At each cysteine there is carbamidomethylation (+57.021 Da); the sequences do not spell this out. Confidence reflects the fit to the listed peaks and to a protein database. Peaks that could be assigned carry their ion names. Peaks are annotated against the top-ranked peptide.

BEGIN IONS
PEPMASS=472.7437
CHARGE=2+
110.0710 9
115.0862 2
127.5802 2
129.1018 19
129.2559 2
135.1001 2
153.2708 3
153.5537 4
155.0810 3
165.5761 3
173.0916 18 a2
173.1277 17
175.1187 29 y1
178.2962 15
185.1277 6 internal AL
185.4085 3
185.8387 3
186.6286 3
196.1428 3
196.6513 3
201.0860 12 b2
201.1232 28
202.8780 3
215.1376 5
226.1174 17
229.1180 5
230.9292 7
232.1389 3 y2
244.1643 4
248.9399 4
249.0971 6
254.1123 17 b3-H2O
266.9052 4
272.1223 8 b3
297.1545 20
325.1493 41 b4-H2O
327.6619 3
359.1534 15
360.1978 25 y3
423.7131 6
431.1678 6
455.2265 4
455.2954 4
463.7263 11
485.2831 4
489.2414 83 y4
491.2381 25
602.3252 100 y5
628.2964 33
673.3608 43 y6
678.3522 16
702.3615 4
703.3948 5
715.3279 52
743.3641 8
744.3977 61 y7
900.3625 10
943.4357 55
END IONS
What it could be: {"EAAALEQGR": 0.99}
Modified residues: none | Molecular formula: C38H65N13O15 | Theoretical neutral mass: 943.4723 Da | Explained intensity: 49% | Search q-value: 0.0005 | From protein: Capping protein-inhibiting regulator of actin dynamics (CRACD, Q6ZU35) | Protein positions: 509-517 | Taxon: Homo sapiens | Measured neutral mass: 943.473 Da

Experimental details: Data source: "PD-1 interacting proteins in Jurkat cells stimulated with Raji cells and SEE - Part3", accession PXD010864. The sample is from Homo sapiens. Proteins were cut into peptides with trypsin. Source instrument: Orbitrap Fusion Lumos. Fragments with a clear isotope pattern were recalculated as singly charged ions.